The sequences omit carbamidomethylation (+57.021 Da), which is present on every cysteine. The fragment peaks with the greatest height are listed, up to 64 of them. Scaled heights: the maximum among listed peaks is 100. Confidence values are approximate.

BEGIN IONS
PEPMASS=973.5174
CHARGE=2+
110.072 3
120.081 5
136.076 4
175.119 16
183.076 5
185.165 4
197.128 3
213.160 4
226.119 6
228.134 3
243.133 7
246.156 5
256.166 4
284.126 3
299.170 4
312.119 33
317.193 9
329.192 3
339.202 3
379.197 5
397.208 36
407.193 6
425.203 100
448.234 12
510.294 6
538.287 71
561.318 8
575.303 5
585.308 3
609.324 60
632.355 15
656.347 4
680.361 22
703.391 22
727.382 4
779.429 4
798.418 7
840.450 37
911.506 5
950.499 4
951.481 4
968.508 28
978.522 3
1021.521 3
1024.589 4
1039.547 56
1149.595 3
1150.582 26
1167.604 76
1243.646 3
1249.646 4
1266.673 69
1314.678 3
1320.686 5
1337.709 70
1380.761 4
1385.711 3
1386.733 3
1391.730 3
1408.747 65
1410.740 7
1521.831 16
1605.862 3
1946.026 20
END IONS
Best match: (-17.03)-QAELLAAVQAQHAALMAAR
Est. probability: 0.99
Runners-up: none
Mods: cyclisation to pyroglutamate on the N-terminus
Theoretical neutral mass: 1945.0204 Da
Error: -0.1 ppm
Bond coverage: 17 of 18
Precursor neutral mass: 1945.020 Da
Fragment ions: 425.203 (b4); 1167.604 (y11); 538.287 (b5); 1337.709 (y13); 1266.673 (y12); 1408.747 (y14); 609.324 (b6); 1039.547 (y10); 840.450 (y8); 397.208 (a4); 312.119 (b3); 968.508 (y9); 1150.582 (y11-17); 703.391 (y7); 680.361 (b7); 1946.026 (precursor); 175.119 (y1); 1521.831 (y15); 632.355 (y6); 448.234 (y4); 317.193 (y3); 561.318 (y5); 243.133 (internal-EL); 407.193 (b4-18); 510.294 (a5); 183.076 (b2); 246.156 (y2); 1320.686 (y13-17); 1249.646 (y12-17); 299.170 (internal-AVQ); 779.429 (b8); 256.166 (internal-LAA); 951.481 (y9-17); 110.072 (Imm-H); 228.134 (internal-VQ); 1385.711 (b14); 1314.678 (b13); 978.522 (b10); 1243.646 (b12); 1391.730 (y14-17); 284.126 (a3)

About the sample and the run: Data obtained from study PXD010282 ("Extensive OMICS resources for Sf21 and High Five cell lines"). Species listed for the study: Spodoptera frugiperda and Trichoplusia ni. The sample: strain: Sf21; material: cells; extract: tryptic peptides, high pH reversed-phase prefractionated; method: MaxQuant Andromeda peak list, HCD FTMS. Proteolysis: trypsin. The software merged each recognised isotope cluster into one peak at charge 1.